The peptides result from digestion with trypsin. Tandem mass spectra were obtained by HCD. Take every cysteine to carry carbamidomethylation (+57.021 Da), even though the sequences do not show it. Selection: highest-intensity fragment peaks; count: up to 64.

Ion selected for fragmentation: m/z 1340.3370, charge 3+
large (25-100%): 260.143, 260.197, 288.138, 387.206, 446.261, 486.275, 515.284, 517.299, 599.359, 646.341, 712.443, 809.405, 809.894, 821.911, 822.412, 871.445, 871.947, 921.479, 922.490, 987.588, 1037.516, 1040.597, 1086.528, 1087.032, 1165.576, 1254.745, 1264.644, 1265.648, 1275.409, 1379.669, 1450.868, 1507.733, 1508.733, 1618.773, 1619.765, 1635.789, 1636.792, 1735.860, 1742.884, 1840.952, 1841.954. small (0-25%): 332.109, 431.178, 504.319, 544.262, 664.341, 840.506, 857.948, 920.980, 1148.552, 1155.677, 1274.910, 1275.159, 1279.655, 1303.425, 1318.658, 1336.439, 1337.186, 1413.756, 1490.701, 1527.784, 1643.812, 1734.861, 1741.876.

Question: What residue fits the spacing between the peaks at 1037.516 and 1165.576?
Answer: A residue mass of 128.059, that of glutamine (Q), matches the observed gap of 128.060.

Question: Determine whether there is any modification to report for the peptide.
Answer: Yes, namely carbamylation on the N-terminus.

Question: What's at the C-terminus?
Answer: K, lysine.

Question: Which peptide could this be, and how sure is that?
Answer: (+43.01)-MLVVLLQGTREEDDVVSEDLVQQDVQDLYEAGELK
Assignment confidence: confident

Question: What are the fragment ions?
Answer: 260.20 [y2+ +LK] | 446.26 [y4+ +GE] | 517.30 [y5+ +A] | 646.34 [y6+ +E] | 809.41 [y7+ +Y] | 922.49 [y8+ +L] | 1037.52 [y9+ +D] | 1165.58 [y10+ +Q] | 1264.64 [y11+ +V] | 1379.67 [y12+ +D] | 1507.73 [y13+ +Q] | 1635.79 [y14+ +Q] | 1734.86 [y15+ +V] | 288.14 [b2+ +(+43.01)-ML] | 387.21 [b3+ +V] | 486.28 [b4+ +V] | 599.36 [b5+ +L] | 712.44 [b6+ +L] | 840.51 [b7+ +Q] | 1527.78 [b13+] | 821.91 [b14++ +D] | 1741.88 [b15+ +V] | 871.45 [b15++] | 1840.95 [b16+ +V] | 920.98 [b16++] | 1086.53 [b19++ +SED] | 1148.55 [y10-NH3+] | 1490.70 [y13-NH3+] | 1618.77 [y14-NH3+] | 260.14 [a2+] | 332.11 [SED internal] | 431.18 [VSED internal] | 822.41 [b14++ 13C] | 871.95 [b15++ 13C] | 921.48 [b16++ 13C] | 1265.65 [y11+ 13C] | 1508.73 [y13+ 13C] | 1619.77 [y14-NH3+ 13C] | 1636.79 [y14+ 13C] | 1735.86 [y15+ 13C] | 1742.88 [b15+ 13C] | 1841.95 [b16+ 13C]

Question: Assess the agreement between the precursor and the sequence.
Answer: The theoretical value, m/z 1340.3316, yields a relative error of +4.1 ppm.

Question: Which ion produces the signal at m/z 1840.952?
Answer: The m/z 1840.952 peak is b16+, meaning the first 16 residues (MLVVLLQGTREEDDVV), charge 1+.

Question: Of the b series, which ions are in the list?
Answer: b2, b3, b4, b5, b6, b7, b13, b14, b15, b16 and b19.